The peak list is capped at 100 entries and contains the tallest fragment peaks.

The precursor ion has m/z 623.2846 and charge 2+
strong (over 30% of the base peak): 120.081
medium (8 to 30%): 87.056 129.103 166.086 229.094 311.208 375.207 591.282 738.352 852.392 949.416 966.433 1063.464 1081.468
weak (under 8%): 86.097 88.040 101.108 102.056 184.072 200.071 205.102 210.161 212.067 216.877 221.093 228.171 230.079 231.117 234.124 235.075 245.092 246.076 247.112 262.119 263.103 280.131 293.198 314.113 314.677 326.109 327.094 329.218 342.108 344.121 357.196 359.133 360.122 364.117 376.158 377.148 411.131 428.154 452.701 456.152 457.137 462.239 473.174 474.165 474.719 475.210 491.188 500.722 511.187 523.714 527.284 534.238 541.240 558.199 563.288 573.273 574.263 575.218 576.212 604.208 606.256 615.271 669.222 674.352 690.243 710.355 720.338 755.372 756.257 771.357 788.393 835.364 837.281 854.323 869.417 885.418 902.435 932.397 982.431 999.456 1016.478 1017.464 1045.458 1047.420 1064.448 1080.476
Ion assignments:
120.081: imm F
852.392: b7
591.282: b5
966.433: b8
87.056: imm N
738.352: b6
375.207: b3
166.086: y1
1063.464: b9-NH3
229.094: int. NN
311.208: b3-CH4SO
949.416: b8-NH3
902.435: b8-CH4SO
280.131: y2
720.338: b6-H2O
263.103: y2-NH3
573.273: b5-H2O
262.119: y2-H2O
835.364: b7-NH3
788.393: b7-CH4SO
710.355: a6
527.284: b5-CH4SO
462.239: b4
357.196: b3-H2O
364.117: int. M(+15.99)SE
674.352: b6-CH4SO
228.171: b2
475.210: b8-NH3 2+
563.288: a5
101.108: a1
247.112: int. VM(+15.99)
235.075: int. M(+15.99)S
377.148: y3-NH3
1080.476: b9
511.187: int. M(+15.99)SEF
1016.478: b9-CH4SO
491.188: y4-NH3
854.323: y7-NH3
102.056: imm E
210.161: b2-H2O
474.719: b8-H2O 2+
Call: KVM(+15.99)SEFNNNF (99%)
Modified residues: oxidation on M3
Formula: C54H80N14O18S
Calculated mass: 1244.5496 Da
Matched intensity: 69%
Bonds covered: 8 of 9
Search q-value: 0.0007
Source protein: CD63 antigen (CD63, P08962)
Position in protein: 110-119
Protein's organism: Homo sapiens
Neutral mass: 1244.555 Da
Residues whose order the peaks leave open: K1-V2

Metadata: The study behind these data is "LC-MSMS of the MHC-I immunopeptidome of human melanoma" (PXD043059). Organism(s): Homo sapiens. Conditions of this sample: extract: MHC class I immunoprecipitated peptides. Prep note: protease digestion skipped. Data were collected on orbitrap.